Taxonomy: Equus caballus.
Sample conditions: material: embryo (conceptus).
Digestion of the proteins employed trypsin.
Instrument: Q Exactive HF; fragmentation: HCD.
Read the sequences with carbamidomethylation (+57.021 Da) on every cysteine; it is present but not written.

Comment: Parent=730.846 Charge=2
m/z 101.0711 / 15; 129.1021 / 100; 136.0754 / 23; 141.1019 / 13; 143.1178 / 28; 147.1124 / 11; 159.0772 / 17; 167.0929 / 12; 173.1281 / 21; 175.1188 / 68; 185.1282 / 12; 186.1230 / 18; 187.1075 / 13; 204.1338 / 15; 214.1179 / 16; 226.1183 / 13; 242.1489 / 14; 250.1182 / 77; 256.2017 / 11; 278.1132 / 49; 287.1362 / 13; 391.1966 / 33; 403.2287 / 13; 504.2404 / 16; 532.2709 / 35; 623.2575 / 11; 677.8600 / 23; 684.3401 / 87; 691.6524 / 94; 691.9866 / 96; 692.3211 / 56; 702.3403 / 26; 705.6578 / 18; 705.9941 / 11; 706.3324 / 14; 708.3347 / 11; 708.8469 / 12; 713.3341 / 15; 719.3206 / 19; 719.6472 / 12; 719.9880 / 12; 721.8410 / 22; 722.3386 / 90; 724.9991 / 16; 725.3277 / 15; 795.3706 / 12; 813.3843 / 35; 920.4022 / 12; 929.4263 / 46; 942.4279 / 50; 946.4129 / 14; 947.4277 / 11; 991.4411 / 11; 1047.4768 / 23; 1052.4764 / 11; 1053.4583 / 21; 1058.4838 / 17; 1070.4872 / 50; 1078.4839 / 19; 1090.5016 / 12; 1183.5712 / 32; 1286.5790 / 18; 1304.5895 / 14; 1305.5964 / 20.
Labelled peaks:
101.07,imm Q
136.08,imm Y
175.12,y1
250.12,a2
278.11,b2
391.20,b3
684.34,y6
721.84,precursor-H2O 2+
795.37,y7-H2O
813.38,y7
942.43,y8
1052.48,y9-H2O
1053.46,y9-NH3
1070.49,y9
1183.57,y10
First choice: NYLQEEPTSSHR
Posterior probability: 0.90
Runners-up: none found
Modifications: none
Molecular formula: C61H93N19O23
Monoisotopic mass: 1459.6692 Da
Intensity explained: 33%
Species: Equus caballus
Neutral mass: 1459.677 Da
Residues whose order the peaks leave open: N1-Y2, P7-H11